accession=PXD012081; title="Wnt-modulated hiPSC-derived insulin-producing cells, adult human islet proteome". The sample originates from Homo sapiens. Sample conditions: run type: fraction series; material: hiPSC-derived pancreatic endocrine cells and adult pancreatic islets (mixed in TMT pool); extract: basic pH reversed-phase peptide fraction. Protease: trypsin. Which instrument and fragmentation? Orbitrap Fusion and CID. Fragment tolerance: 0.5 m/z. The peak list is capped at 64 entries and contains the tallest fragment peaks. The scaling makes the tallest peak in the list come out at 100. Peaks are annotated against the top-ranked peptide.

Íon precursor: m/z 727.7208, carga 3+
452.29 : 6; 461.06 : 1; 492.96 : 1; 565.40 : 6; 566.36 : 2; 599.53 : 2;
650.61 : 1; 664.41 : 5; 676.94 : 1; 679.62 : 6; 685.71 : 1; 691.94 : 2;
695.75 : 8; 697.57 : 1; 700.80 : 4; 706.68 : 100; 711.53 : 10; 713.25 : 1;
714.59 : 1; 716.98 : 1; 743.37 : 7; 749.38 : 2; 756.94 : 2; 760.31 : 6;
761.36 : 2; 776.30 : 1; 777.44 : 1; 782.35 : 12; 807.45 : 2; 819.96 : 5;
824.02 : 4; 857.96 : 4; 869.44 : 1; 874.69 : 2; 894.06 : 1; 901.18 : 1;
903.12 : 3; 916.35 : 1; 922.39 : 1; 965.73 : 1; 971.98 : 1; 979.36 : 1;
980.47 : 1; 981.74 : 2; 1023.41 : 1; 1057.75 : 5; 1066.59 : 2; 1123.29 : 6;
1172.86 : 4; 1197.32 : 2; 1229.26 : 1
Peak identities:
* 760.31 = y7
* 599.53 = y11++
* 824.02 = y15++
* 874.69 = y16++ +T
* 903.12 = y17++ +G
* 711.53 = b11++
* 743.37 = y7-NH3
* 761.36 = y7 isotope
First choice: [+229.1629]-M[+15.9949]GTPVPRPPQDMGQIGVR
Estimated confidence: 0.90
Chemical formula: C90[13C]4H158N27[15N]O27S2; Monoisotopic mass: 2180.1397 Da; Precursor error: +0.4 ppm; Backbone bonds with an ion: 5 of 17; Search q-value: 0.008; From protein: Splicing factor 3B subunit 2 (SF3B2, Q13435); Observed mass: 2180.141 Da